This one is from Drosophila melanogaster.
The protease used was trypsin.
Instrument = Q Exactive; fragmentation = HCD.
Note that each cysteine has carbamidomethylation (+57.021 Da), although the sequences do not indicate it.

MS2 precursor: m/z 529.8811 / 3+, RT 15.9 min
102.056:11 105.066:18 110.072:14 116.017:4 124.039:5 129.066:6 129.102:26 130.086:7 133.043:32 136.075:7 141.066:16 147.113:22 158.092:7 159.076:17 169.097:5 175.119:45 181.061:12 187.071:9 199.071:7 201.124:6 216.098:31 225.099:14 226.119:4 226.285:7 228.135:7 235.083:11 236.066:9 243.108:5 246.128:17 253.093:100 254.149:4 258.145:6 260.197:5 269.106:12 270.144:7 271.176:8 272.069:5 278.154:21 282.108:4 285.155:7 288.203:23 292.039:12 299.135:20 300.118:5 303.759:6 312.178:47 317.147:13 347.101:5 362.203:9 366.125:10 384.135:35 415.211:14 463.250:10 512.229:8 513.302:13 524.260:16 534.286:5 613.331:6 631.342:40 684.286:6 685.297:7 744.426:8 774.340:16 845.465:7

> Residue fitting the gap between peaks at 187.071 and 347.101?
Gap of 160.030 observed, consistent with residue mass 160.031 for cysteine (C) with carbamidomethylation.

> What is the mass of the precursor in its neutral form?
1586.621 Da. Working: subtract the proton mass 1.00728 from the m/z, then multiply by 3.

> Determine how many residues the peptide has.
13 residues.

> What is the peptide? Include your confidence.
* GECLSNNECPDHR	99%

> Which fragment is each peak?
102.056 (imm. E), 110.072 (imm. H), 133.043 (imm. C(cam)), 158.092 (y1-NH3), 159.076 (a2), 175.119 (y1), 187.071 (b2), 312.178 (y2), 347.101 (b3), 524.260 (y4), 684.286 (y5)

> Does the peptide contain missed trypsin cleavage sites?
None were missed.

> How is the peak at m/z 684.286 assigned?
The signal at m/z 684.286 corresponds to y5, namely the last 5 residues (CPDHR), charge 1+.

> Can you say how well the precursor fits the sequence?
The error is +0.8 ppm relative to the theoretical m/z of 529.8807.